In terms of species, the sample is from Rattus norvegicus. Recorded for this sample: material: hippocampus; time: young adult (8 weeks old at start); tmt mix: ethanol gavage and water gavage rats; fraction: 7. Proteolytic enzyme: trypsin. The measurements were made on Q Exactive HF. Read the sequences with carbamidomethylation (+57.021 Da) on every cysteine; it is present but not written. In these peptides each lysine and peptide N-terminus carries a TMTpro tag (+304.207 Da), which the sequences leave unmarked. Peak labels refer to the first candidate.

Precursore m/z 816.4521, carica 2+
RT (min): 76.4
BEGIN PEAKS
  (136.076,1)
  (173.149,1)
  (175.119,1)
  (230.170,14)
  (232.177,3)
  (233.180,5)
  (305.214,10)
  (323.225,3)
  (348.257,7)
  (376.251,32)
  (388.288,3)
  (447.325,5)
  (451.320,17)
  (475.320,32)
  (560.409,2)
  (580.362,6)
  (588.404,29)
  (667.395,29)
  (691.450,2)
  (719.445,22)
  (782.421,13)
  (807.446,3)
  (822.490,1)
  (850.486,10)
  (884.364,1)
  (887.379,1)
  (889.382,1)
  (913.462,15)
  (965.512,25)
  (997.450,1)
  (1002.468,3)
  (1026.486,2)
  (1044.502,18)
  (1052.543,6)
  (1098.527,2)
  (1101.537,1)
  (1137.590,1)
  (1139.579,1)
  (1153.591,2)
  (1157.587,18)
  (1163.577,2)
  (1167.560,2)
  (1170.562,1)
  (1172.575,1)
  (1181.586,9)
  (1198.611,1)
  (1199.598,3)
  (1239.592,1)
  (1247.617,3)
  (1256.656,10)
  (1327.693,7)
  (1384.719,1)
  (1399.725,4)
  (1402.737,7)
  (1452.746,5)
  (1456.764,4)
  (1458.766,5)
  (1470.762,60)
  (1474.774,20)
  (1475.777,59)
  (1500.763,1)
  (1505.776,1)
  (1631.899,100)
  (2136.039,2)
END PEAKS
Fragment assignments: y1 +K at 451.320, y2 +E at 580.362, y3 +S at 667.395, y4 +D at 782.421, y5 +M at 913.462, y6 +M at 1044.502, y7 +L at 1157.587, y8 +V at 1256.656, b1 +A at 376.251, b2 +V at 475.320, b3 +L at 588.404, b4 +M at 719.445, b5 +M at 850.486, b6 +D at 965.512, b7 +S at 1052.543, b8 +E at 1181.586, y6-H2O at 1026.486, y7-H2O at 1139.579, b8-H2O at 1163.577, a1 at 348.257, a2 at 447.325, a3 at 560.409, a4 at 691.450, a5 at 822.490, a8 at 1153.591, prec-H2O++ at 807.446, prec at 1631.899, cleaved tag at 305.214
Rank 1: AVLMMDSEK
Estimated confidence: 0.99
Other candidates: none
Elemental formula: C58[13C]14H124N12[15N]4O21S2
Calculated mass: 1630.8919 Da
Precursor error: -1.4 ppm
Matched intensity: 65%
Cleavages seen: 8 of 8